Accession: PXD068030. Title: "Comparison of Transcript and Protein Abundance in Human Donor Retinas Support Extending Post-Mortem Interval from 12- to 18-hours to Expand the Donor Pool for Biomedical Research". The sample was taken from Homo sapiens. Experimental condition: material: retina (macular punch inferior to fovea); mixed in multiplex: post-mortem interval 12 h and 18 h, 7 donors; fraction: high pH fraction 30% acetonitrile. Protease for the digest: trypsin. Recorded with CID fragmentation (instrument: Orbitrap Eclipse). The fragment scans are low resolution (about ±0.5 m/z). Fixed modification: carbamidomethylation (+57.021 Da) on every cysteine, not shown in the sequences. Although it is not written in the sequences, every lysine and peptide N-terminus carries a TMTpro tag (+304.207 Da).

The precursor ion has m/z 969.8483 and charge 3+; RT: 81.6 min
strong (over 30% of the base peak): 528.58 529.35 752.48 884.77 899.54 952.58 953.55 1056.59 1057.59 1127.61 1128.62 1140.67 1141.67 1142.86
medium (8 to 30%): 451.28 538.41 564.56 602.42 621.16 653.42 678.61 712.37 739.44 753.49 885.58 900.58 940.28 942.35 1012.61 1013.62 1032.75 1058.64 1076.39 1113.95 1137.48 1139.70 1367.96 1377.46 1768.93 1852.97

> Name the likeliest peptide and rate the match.
YANVFLQPVTDDIAPGYHSIVQR (prob. 99%)

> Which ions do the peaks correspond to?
{"602.42": "y5", "739.44": "y6 +H", "1056.59": "y9 +PGY", "1127.61": "y10 +A", "564.56": "y10++", "621.16": "y11++ +I", "678.61": "y12++ +D", "884.77": "y16++", "653.42": "b3 +YAN", "752.48": "b4 +V", "899.54": "b5 +F", "1012.61": "b6 +L", "1140.67": "b7 +Q", "753.49": "b4 13C", "900.58": "b5 13C", "1013.62": "b6 13C", "1141.67": "b7 13C"}

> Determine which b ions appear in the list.
b3, b4, b5, b6 and b7.

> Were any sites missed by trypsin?
It has none.

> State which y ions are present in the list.
y5, y6, y9, y10, y11, y12 and y16.